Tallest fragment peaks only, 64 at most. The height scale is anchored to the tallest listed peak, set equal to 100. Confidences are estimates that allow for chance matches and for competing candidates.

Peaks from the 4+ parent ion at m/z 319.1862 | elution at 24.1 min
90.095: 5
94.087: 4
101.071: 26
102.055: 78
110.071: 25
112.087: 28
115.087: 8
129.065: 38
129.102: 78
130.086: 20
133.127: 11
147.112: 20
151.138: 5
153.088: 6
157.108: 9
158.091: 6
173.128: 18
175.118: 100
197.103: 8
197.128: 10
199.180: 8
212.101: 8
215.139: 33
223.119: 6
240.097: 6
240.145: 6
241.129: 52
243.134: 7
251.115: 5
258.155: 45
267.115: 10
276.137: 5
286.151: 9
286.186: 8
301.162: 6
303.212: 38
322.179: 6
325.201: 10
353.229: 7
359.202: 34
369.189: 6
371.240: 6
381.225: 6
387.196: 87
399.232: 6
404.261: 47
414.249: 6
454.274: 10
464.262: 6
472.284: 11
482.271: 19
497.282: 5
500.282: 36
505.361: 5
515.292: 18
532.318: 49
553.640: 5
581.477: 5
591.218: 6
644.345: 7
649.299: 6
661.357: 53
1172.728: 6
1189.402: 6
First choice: TRELIEQTKR (99%)
Mods: none
Chemical formula: C53H96N18O18
Calculated monoisotopic mass: 1272.7150 Da
Mass error: +0.5 ppm
Matched intensity: 67%
Cleavages seen: 8 of 9
Protein match: Thimet oligopeptidase (THOP1, P52888)
Observed mass: 1272.716 Da
Stretches of unproven order: T1-R2
Marked peaks:
90.095: 5 "?"
94.087: 4 "?"
101.071: 26 "immonium Q"
102.055: 78 "immonium E"
110.071: 25 "?"
112.087: 28 "immonium R-NH3"
115.087: 8 "?"
129.065: 38 "?"
129.102: 78 "?"
130.086: 20 "?"
133.127: 11 "?"
147.112: 20 "?"
151.138: 5 "?"
153.088: 6 "?"
157.108: 9 "y1-H2O"
158.091: 6 "y1-NH3"
173.128: 18 "?"
175.118: 100 "y1"
197.103: 8 "?"
197.128: 10 "?"
199.180: 8 "?"
212.101: 8 "?"
215.139: 33 "internal EL-CO"
223.119: 6 "?"
240.097: 6 "?"
240.145: 6 "b2-H2O"
241.129: 52 "b2-NH3"
243.134: 7 "internal EL"
251.115: 5 "?"
258.155: 45 "b2"
267.115: 10 "?"
276.137: 5 "?"
286.151: 9 "internal RE"
286.186: 8 "y2-NH3"
301.162: 6 "?"
303.212: 38 "y2"
322.179: 6 "y5-H2O(2+)"
325.201: 10 "?"
353.229: 7 "?"
359.202: 34 "a3"
369.189: 6 "b3-H2O"
371.240: 6 "?"
381.225: 6 "internal REL-H2O"
387.196: 87 "b3"
399.232: 6 "internal REL"
404.261: 47 "y3"
414.249: 6 "?"
454.274: 10 "?"
464.262: 6 "?"
472.284: 11 "a4"
482.271: 19 "b4-H2O"
497.282: 5 "?"
500.282: 36 "b4"
505.361: 5 "?"
515.292: 18 "y4-NH3"
532.318: 49 "y4"
553.640: 5 "?"
581.477: 5 "?"
591.218: 6 "?"
644.345: 7 "?"
649.299: 6 "?"
661.357: 53 "y5"
1172.728: 6 "?"
1189.402: 6 "?"

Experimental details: Origin (species): Homo sapiens. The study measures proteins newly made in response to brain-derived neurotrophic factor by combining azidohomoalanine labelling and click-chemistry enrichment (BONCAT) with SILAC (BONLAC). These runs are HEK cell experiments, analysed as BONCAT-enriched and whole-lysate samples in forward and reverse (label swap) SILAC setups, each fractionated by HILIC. Experimental condition: material: cultured cells; fraction: HILIC fraction 13. The peptides come from proteins digested with trypsin. Spectra were acquired by HCD fragmentation.